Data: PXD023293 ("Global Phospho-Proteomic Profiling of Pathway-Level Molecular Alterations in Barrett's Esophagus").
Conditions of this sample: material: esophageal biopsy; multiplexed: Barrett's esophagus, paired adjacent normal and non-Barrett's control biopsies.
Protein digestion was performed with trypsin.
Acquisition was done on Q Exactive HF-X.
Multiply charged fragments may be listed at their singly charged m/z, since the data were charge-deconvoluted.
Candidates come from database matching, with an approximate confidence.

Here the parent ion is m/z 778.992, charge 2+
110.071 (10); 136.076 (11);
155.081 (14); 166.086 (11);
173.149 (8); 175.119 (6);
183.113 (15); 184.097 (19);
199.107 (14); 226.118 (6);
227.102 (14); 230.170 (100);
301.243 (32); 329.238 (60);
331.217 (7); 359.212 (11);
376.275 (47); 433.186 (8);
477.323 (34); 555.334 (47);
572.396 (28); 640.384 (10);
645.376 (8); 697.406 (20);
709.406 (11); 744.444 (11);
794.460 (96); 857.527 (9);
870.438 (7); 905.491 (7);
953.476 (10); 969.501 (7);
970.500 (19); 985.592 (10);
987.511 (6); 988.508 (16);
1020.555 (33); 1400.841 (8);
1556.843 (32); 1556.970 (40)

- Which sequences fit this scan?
  - (+229.16)-VGTASVLQPVK(+229.16) | 99%

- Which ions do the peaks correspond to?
  230.170 [intact tag] | 329.238 [b1] | 376.275 [y1] | 1556.970 [precursor] | 301.243 [a1] | 572.396 [y3] | 744.444 [b6] | 985.592 [b8] | 857.527 [b7] | 645.376 [b5]

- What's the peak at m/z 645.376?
  m/z 645.376 represents b5, namely the first 5 residues (VGTAS), charge 1+.

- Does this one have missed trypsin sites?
  None present.

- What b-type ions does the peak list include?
  b1, b5, b6, b7 and b8.